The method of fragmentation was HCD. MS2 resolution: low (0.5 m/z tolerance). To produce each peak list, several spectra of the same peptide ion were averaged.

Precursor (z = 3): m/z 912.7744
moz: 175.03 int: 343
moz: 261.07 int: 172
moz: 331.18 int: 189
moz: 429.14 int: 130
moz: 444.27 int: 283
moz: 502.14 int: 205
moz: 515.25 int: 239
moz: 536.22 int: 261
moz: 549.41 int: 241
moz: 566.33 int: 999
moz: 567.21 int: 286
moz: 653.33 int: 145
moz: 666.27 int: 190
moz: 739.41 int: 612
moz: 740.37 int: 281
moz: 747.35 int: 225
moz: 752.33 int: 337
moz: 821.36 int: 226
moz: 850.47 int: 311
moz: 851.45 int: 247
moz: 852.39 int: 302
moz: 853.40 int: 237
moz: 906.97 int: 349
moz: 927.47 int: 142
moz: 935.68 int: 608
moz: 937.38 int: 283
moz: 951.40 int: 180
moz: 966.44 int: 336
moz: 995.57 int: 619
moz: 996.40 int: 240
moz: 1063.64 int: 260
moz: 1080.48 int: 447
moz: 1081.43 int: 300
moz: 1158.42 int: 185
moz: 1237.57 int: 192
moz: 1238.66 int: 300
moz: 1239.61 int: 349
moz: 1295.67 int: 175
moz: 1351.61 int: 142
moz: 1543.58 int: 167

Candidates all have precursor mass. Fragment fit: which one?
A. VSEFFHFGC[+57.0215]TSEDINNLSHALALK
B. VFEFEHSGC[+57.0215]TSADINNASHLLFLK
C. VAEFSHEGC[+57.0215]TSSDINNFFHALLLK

A, which is VSEFFHFGC[+57.0215]TSEDINNLSHALALK. Counting the matched b and y ions gives 14 for A, 4 for B and 3 for C.

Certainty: confident
Identified fragments: y3 at 331.18; y4 at 444.27; y5 at 515.25; y7 at 739.41; y7 isotope at 740.37; b6 at 747.35; y8 at 852.39; precursor-H2O+++ at 906.97; b8 at 951.40; y9 at 966.44; y18++ at 995.57; y19++ or y10-NH3 at 1063.64; y10 at 1080.48; y10 isotope at 1081.43; b23++ at 1295.67; b13 at 1543.58